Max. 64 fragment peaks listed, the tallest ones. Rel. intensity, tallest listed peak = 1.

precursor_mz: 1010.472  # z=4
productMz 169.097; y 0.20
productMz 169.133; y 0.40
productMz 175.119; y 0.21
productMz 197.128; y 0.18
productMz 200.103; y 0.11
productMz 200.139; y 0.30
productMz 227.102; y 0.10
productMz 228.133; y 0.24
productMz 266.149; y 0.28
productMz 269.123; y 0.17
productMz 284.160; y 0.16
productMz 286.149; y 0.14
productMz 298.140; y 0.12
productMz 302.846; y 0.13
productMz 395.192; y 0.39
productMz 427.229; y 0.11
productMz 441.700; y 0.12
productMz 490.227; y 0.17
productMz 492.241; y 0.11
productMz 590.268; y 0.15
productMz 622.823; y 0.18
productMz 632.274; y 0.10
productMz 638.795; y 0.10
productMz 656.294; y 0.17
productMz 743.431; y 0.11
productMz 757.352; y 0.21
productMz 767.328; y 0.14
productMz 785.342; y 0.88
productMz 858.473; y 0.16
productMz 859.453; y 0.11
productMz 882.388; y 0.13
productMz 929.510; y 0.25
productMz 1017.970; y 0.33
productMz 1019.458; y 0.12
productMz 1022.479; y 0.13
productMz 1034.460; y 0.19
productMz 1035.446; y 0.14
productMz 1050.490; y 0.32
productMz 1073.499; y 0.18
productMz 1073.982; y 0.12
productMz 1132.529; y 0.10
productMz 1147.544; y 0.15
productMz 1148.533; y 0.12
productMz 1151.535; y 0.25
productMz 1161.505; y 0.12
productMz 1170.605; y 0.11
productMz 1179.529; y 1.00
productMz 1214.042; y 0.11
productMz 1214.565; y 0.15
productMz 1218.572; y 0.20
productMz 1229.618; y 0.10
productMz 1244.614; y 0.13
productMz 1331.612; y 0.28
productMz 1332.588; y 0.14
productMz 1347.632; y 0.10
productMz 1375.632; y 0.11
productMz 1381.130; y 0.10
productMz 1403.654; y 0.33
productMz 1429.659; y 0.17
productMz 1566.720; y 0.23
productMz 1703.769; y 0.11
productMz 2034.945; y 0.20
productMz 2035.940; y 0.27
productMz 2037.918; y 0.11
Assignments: 175.12 [y1] | 266.15 [int(PPA)] | 269.12 [b2-NH3] | 284.16 [int(PVS)] | 286.15 [b2] | 298.14 [int(PAE)] | 395.19 [int(EPPA)] | 441.70 [b8(2+)] | 490.23 [b9(2+)] | 590.27 [b11(2+)] | 638.80 [b12(2+)] | 656.29 [b6] | 757.35 [a7] | 767.33 [b7-H2O] | 785.34 [b7] | 882.39 [b8] | 1019.46 [y9-NH3] | 1050.49 [b10] | 1132.53 [y10-NH3] | 1151.54 [a11] | 1161.51 [b11-H2O] | 1179.53 [b11] | 1331.61 [y12-NH3] | 1375.63 [b13]
Rank 1: ERPGSEEPPAEPVSFYTQPFSHYGQALCVSFPQPCR at M+1 - about even, 45% / ERPGSEEPPAEPVSFYTQPFSHYGQ[Deamidated]ALCVSFPQPCR - less likely, 25% / ERPGSEEPPAEPVSFYTQPFSHYGQALCVSFPQ[Deamidated]PCR - less likely, 10%
Organism: Homo sapiens | Observed mass: 4037.859 Da (M+1 peak)

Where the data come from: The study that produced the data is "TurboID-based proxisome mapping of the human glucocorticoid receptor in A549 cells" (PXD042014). Sample origin: Homo sapiens. Sample conditions: strain: A549; material: cells; extract: streptavidin pull-down of biotinylated proteins. The protein sample was treated with trypsin for digestion. MS instrument: Q Exactive HF | fragmentation: HCD.